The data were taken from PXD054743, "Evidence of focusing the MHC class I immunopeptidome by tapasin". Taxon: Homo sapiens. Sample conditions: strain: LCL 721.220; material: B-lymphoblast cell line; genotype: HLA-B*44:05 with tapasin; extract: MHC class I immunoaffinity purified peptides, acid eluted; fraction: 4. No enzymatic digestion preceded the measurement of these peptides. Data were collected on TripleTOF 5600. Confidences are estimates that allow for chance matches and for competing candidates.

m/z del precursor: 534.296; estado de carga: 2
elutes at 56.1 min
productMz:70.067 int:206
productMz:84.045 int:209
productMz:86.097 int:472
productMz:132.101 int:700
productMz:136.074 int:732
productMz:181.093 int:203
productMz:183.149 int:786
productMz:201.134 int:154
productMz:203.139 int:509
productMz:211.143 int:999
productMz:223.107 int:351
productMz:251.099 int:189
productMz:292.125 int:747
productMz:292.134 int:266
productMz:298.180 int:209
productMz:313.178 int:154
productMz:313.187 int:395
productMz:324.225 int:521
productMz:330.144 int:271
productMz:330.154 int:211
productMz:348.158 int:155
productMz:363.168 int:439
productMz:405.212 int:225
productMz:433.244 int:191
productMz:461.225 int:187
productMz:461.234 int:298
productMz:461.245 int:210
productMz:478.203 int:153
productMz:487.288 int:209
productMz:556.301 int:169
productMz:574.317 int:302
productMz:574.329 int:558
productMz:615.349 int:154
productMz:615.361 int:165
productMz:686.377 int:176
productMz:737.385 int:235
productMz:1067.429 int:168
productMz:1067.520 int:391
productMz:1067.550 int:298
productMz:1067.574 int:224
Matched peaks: y1 +L (132.10); y2 +A (203.14); b2 +YS (251.10); b3 +P (348.16); b4 +I (461.23); b5 +I (574.33); b6 +Y (737.39); y3-H2O (313.19); b3-H2O (330.14); a2 (223.11); a4 (433.24); p (1067.57); internal-PII (324.23); internal-YQA (363.17); internal-IYQ (405.21); internal-PIIY (487.29); internal-PIIYQ (615.35); imm(P) (70.07); imm(Q-NH3) (84.05); imm(L/I) (86.10); imm(Y) (136.07)
Rank 1: YSPIIYQAL 99%
Molecular formula: C52H78N10O14
Calculated monoisotopic mass: 1066.5699 Da
Explained intensity: 55%
Precursor neutral mass: 1066.577 Da